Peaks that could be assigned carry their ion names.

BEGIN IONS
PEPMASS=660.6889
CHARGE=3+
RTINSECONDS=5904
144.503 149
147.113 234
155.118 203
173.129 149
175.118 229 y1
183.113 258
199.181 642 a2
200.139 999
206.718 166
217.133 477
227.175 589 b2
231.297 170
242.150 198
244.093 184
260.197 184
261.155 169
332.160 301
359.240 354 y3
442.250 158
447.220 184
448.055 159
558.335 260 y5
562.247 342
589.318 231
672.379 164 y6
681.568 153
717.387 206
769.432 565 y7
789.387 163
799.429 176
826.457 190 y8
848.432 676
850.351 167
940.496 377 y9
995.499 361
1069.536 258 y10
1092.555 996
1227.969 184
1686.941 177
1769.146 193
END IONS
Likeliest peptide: ILSLQDQLENGPNAQLAR
Match probability: 99%
Could also be: none close
Modified residues: none
Protein match: Ribosome binding protein 1a (RRBP1, A0A671YV38)
Protein positions: 445-462
Measured neutral mass: 1979.045 Da
Order taken from the database: S3-L8, A14-Q15, L16-A17

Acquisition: The sample was taken from Sparus aurata. Digest: trypsin. The instrument used was Q Exactive.